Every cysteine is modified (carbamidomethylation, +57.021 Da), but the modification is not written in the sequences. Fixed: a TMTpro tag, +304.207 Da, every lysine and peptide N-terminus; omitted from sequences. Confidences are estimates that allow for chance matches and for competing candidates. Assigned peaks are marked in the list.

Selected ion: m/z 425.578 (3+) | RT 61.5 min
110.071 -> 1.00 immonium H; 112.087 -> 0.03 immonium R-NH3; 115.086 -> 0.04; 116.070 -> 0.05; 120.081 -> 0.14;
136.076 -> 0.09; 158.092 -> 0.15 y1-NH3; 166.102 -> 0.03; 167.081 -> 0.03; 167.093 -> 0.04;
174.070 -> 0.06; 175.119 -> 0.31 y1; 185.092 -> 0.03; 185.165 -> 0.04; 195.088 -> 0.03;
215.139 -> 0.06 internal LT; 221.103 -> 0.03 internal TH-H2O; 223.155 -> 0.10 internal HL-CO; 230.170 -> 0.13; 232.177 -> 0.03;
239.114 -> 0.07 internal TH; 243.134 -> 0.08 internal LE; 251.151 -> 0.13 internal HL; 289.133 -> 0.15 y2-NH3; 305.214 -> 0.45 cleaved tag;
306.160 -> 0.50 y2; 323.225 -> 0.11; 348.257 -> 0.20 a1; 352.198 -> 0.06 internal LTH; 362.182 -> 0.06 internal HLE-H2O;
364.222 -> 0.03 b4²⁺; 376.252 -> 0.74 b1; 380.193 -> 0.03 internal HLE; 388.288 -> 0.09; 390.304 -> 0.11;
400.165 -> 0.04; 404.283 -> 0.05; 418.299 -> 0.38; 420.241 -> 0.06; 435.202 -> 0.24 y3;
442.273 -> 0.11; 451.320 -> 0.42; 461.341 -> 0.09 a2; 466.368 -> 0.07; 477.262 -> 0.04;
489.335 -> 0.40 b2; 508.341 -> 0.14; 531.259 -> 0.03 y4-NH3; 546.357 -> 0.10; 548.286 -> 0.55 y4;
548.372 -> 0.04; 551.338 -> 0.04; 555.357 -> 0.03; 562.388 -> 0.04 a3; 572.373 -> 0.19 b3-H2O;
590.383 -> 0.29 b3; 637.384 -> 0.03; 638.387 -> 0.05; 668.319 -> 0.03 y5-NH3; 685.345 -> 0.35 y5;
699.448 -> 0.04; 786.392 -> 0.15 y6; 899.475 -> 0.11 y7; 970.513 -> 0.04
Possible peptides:
  ALTHLEMR [secure]
Mods: only the fixed ones | Monoisotopic mass: 1273.7137 Da | Intensity explained: 71% | Backbone bonds with an ion: 7 of 7 | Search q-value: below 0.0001 | Species: Mus musculus | Precursor neutral mass: 1273.712 Da

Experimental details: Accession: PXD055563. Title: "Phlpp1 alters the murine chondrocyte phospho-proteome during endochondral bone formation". The sample was prepared from Mus musculus. Sample conditions: material: chondrocytes; extract: total protein (unenriched); fraction: 06. Proteins were cut into peptides with trypsin. Data were collected on Orbitrap Fusion Lumos.